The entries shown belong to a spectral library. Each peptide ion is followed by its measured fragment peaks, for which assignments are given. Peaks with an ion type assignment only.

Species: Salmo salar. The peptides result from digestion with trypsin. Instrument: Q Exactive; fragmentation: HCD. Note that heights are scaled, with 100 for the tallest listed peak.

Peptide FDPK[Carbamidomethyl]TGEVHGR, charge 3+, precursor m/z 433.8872
(102.055, 3) [immonium E];(110.072, 25) [immonium H];(120.081, 100) [immonium F];(158.093, 3) [y1-NH3];(159.076, 4) [int. TG]
(175.119, 15) [y1];(185.103, 47) [y3^2+];(187.071, 3) [int. GE];(195.087, 3) [int. HG];(232.140, 37) [y2]
(234.637, 25) [y4^2+];(235.108, 27) [a2];(263.103, 14) [b2];(283.176, 19) [int. PK[Carbamidomethyl]];(288.119, 4) [int. TGE]
(327.669, 3) [y6^2+];(346.521, 85) [y9^3+];(369.199, 39) [y3];(378.193, 8) [y7^2+];(384.223, 4) [int. PK[Carbamidomethyl]T]
(461.745, 3) [y8-H2O^2+];(468.269, 12) [y4];(470.752, 20) [y8^2+];(510.272, 7) [y9-H2O^2+];(519.278, 30) [y9^2+]
(570.289, 15) [int. PK[Carbamidomethyl]TGE];(597.310, 4) [y5];(654.330, 15) [y6];(669.355, 5) [int. PK[Carbamidomethyl]TGEV];(737.367, 4) [y7-H2O]
(755.379, 36) [y7]
Assignment confidence: very likely, 90%

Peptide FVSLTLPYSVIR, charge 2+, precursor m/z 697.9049
(120.081, 100) [immonium F];(136.076, 12) [immonium Y];(173.129, 13) [int. SL-CO];(175.119, 15) [y1];(187.108, 5) [int. VS]
(187.144, 6) [int. LT-CO];(197.130, 5) [int. LT-H2O];(201.123, 10) [int. SL];(215.140, 6) [int. LT];(219.149, 85) [a2]
(233.130, 4) [int. PY-CO];(247.144, 32) [b2];(261.124, 3) [int. PY];(284.161, 19) [int. SLT-H2O];(288.204, 3) [y2]
(302.171, 10) [int. SLT];(316.166, 24) [b3-H2O];(334.176, 13) [b3];(348.156, 3) [int. PYS];(367.713, 5) [y6^2+]
(447.225, 2) [int. PYSV];(474.304, 3) [y4];(530.298, 3) [b5-H2O];(637.366, 3) [y5];(717.393, 7) [y6-NH3]
(734.420, 96) [y6];(847.504, 30) [y7];(948.552, 39) [y8];(1061.632, 10) [y9];(1130.653, 3) [y10-H2O]
(1148.668, 49) [y10]
Assignment confidence: near certain, 99%

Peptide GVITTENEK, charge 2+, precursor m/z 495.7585
(129.102, 100) [a2];(130.087, 15) [y1-NH3];(147.113, 29) [y1];(157.097, 20) [b2];(258.145, 8) [y2-H2O]
(270.181, 6) [b3];(390.200, 13) [y3];(620.288, 26) [y5];(721.336, 43) [y6];(834.412, 9) [y7]
Assignment confidence: near certain, 99%